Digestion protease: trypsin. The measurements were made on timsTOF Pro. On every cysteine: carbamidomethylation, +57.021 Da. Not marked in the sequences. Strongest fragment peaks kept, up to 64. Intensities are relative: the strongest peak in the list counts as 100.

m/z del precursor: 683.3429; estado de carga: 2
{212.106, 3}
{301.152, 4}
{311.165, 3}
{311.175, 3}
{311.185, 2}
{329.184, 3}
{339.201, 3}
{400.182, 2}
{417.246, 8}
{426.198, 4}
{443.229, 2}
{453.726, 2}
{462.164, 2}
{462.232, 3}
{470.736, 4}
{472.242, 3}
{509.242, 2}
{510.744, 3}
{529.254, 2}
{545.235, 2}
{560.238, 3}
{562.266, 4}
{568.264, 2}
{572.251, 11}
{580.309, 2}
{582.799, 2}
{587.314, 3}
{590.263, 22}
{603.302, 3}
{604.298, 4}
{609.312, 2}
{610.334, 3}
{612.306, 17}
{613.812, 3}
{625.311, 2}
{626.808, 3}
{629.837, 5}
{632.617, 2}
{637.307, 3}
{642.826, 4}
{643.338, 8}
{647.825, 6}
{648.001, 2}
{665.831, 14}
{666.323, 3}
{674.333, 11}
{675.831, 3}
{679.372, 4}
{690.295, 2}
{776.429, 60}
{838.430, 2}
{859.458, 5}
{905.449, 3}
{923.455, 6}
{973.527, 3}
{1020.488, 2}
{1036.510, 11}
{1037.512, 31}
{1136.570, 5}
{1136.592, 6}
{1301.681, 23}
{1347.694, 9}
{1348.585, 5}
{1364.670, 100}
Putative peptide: AASVNM[Oxidation]PYVIER, probability 99%
Modified residues: oxidation on M6 | Formula: C59H96N16O19S | Bonds covered: 8 of 11
Assignments:
| m/z | ion |
|---|---|
| 212.106 | b3-H2O+ |
| 301.152 | internal SVN |
| 311.175 | b4-H2O+ |
| 329.184 | b4+ |
| 417.246 | y3+ |
| 426.198 | b5-NH3+ |
| 443.229 | b5+ |
| 453.726 | y7-NH3++ |
| 462.232 | y7++ |
| 510.744 | y8-NH3++ |
| 562.266 | a6+ |
| 572.251 | b6-H2O+ |
| 580.309 | y10-CH4SO++ |
| 590.263 | b6+ |
| 603.302 | y10-H2O++ |
| 612.306 | y10++ |
| 647.825 | y11++ |
| 674.333 | parent-H2O++ |
| 679.372 | y5+ |
| 776.429 | y6+ |
| 905.449 | y7-H2O+ |
| 923.455 | y7+ |
| 1020.488 | y8-NH3+ |
| 1037.512 | y8+ |
| 1136.570 | y9+ |